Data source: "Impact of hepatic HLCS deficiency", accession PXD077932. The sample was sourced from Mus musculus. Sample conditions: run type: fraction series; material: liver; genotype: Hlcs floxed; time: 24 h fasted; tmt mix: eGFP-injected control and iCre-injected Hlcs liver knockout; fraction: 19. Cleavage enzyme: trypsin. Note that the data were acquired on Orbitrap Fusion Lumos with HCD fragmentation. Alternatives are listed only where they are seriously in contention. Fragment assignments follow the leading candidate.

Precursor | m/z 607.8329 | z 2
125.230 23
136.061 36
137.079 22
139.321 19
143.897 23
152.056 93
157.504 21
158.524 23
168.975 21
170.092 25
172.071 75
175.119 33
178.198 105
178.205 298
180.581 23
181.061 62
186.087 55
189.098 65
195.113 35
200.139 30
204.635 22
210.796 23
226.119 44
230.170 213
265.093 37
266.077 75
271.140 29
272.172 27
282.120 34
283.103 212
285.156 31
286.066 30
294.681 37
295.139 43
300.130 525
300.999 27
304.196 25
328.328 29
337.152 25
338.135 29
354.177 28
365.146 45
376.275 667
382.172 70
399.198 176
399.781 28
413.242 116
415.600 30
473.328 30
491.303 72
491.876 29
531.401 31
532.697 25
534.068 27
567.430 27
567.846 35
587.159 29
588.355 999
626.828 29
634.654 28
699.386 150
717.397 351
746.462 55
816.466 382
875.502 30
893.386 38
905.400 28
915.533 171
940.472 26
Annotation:
| m/z | ion |
|---|---|
| 172.071 | b2 |
| 186.087 | int. GQ |
| 230.170 | whole tag |
| 282.120 | b3-H2O |
| 283.103 | b3-NH3 |
| 285.156 | int. GQV |
| 300.130 | b3 |
| 376.275 | y1 |
| 382.172 | b4-NH3 |
| 399.198 | b4 |
| 491.303 | y2 |
| 588.355 | y3 |
| 699.386 | y4-H2O |
| 717.397 | y4 |
| 816.466 | y5 |
| 915.533 | y6 |
Match: NGQVVEPDK(+229.16)
Assignment confidence: 99%
Mods: a TMT 6/10/11-plex tag on K9
Calculated mass: 1213.6506 Da
Error: +0.6 ppm
Cleavages seen: 7 of 8
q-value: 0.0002
Protein match: Zinc finger CCCH type containing 7B (Zc3h7b, F8VPP8)
Organism: Mus musculus